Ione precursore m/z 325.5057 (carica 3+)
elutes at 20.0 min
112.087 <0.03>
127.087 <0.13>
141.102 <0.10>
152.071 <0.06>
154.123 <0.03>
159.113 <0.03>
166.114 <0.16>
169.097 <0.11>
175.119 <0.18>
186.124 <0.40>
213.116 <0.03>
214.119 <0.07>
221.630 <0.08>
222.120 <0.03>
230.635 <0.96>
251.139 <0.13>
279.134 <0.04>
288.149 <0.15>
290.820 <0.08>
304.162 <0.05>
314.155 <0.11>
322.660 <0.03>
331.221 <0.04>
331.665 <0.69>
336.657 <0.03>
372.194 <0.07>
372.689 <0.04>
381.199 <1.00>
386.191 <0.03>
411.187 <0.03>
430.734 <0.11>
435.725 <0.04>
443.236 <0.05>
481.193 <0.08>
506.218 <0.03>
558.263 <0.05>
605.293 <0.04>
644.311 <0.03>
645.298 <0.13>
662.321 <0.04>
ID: NVVSDERR (0.99)
Calculated mass: 973.4941 Da
Mass error: +1.2 ppm
Bonds covered: 7 of 7
From protein: N-acetylglucosamine-1-phosphodiester alpha-N-acetylglucosaminidase (NAGPA, Q9UK23)
Organism: Homo sapiens
Order not shown by the fragments: none
Labelled peaks: [(381.199, "y6++"), (230.635, "y3++"), (331.665, "y5++"), (186.124, "a2+"), (175.119, "y1+"), (166.114, "y2++"), (288.149, "y4++"), (645.298, "y5-NH3+"), (430.734, "y7++"), (221.630, "y3-H2O++"), (214.119, "b2+"), (372.194, "y6-H2O++"), (443.236, "y3-NH3+"), (558.263, "y4-NH3+"), (372.689, "y6-NH3++"), (331.221, "y2+"), (662.321, "y5+"), (644.311, "y5-H2O+"), (222.120, "y3-NH3++"), (322.660, "y5-H2O++"), (112.087, "Imm-R-NH3")]

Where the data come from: Organism(s): Homo sapiens. For these spectra the fragmentation method was HCD.